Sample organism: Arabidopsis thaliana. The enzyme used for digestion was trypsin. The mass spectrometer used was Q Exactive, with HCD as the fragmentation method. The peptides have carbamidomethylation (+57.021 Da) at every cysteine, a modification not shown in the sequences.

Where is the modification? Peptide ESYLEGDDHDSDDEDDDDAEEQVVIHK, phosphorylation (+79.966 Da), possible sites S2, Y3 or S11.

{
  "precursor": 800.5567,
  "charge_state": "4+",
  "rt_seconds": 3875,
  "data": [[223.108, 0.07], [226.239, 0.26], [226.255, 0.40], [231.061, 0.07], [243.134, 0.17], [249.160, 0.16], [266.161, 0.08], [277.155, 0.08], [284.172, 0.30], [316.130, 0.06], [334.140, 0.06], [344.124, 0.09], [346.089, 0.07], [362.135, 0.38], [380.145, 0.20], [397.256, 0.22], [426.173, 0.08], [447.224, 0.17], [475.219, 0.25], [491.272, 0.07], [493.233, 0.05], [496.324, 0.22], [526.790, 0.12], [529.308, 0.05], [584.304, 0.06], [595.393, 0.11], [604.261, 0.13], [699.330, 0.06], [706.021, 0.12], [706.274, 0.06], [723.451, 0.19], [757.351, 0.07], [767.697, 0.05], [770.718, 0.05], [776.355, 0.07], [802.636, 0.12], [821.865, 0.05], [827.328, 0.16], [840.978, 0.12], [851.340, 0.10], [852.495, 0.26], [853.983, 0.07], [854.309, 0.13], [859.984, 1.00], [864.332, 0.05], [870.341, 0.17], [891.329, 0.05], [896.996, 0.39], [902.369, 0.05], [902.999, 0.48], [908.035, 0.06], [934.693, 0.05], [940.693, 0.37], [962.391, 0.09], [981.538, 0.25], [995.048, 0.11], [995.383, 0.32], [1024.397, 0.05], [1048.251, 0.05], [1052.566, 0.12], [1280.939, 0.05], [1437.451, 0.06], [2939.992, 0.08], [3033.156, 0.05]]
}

S11 is the modified position, so the peptide reads ESYLEGDDHDS(ph)DDEDDDDAEEQVVIHK. There is a fit between y22+++ at 859.984, y23+++ at 902.999 and y24+++ at 940.693 and S11, and none between y22+++ at 859.984, y23+++ at 902.999 and y24+++ at 940.693 and Y3. The fragment evidence, y22+++ at 859.984, y23+++ at 902.999 and y24+++ at 940.693, agrees with S11 but not with S2.

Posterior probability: 0.99
Fragment matches:
859.984 → y22+++
902.999 → y23+++
362.135 → b3-H2O
940.693 → y24+++
995.383 → y25+++ M+1
284.172 → y2
852.495 → y7
475.219 → b4-H2O
981.538 → y8
496.324 → y4
397.256 → y3
380.145 → b3
723.451 → y6
243.134 → internal LE
249.160 → internal YL-CO
604.261 → b5-H2O
526.790 → y9++
840.978 → y21+++
1052.566 → y9
802.636 → y20+++
595.393 → y5
995.048 → y25+++
266.161 → y2-H2O
277.155 → internal YL
346.089 → internal DDD
231.061 → internal DD
491.272 → y8++
584.304 → y10++
699.330 → y12++
891.329 → b8-H2O
493.233 → b4